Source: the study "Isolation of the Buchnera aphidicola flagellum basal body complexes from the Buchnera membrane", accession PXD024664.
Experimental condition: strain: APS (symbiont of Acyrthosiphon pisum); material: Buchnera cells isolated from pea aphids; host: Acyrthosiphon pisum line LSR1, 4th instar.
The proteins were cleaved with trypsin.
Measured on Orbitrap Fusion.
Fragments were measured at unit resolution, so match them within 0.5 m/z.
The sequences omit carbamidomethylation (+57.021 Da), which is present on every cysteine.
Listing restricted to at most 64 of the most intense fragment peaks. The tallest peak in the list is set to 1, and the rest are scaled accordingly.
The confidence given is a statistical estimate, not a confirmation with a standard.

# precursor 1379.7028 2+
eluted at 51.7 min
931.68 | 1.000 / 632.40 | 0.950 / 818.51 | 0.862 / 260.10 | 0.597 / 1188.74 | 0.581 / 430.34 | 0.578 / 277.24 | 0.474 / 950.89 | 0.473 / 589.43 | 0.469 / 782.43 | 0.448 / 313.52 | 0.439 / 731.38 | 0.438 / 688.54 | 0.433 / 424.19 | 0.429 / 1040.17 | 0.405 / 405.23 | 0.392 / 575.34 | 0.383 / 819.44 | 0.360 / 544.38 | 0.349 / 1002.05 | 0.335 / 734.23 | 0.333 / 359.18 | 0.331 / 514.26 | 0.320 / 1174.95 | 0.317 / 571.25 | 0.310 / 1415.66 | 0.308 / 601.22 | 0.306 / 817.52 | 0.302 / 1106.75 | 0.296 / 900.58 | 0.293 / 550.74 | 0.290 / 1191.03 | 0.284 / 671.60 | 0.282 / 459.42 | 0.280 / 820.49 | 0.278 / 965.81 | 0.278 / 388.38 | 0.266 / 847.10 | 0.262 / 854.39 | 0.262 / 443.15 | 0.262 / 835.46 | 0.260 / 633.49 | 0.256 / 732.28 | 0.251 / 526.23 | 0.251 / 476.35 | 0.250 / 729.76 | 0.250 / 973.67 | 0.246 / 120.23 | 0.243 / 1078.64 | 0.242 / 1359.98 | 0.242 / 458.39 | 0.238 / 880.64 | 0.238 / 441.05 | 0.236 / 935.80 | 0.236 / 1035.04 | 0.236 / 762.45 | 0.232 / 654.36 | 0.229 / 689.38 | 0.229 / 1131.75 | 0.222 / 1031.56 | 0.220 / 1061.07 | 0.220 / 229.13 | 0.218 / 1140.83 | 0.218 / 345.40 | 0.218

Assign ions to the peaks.
260.10 (y2 +IK); 430.34 (y4 +GI); 632.40 (y6 +SD); 731.38 (y7 +V); 818.51 (y8 +S); 931.68 (y9 +I); 1131.75 (y11 +SI); 1188.74 (y12 +G); 589.43 (b5); 688.54 (b6 +V); 835.46 (b7 +F); 443.15 (b4-NH3); 571.25 (b5-H2O); 817.52 (b7-H2O); 120.23 (immonium F); 633.49 (y6 iso1); 689.38 (b6 iso1); 732.28 (y7 iso1); 819.44 (y8 iso1)

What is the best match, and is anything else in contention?
IAQFEVFNQSYNEGSIISVSDGIIK, firm, 99%

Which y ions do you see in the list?
y2, y4, y6, y7, y8, y9, y11 and y12.